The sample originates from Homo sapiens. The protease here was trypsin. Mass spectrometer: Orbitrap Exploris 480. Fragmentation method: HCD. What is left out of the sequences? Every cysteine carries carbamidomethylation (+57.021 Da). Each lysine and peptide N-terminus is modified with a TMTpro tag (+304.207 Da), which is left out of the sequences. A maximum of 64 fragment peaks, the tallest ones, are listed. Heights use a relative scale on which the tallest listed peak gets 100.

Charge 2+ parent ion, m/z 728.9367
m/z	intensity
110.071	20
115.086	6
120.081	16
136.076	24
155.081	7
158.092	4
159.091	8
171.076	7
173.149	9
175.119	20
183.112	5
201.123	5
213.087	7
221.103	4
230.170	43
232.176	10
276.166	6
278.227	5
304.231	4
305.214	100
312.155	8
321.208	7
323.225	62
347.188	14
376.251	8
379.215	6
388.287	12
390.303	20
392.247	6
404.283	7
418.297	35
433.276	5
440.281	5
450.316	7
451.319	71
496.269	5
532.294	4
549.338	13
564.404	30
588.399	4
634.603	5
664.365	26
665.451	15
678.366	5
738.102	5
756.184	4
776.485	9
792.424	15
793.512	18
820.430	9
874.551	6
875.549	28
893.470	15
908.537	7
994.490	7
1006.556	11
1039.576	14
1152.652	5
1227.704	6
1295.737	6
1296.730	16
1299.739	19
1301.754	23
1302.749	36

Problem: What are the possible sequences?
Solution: IMDQTLK, secure, 99%

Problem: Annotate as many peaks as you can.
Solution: 451.319 = y1, 564.404 = y2, 665.451 = y3, 793.512 = y4, 908.537 = y5, 1039.576 = y6, 418.297 = b1, 549.338 = b2, 664.365 = b3, 792.424 = b4, 893.470 = b5, 1006.556 = b6, 776.485 = y4-NH3, 390.303 = a1, 305.214 = tag ion

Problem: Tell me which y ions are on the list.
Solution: y1, y2, y3, y4, y5 and y6.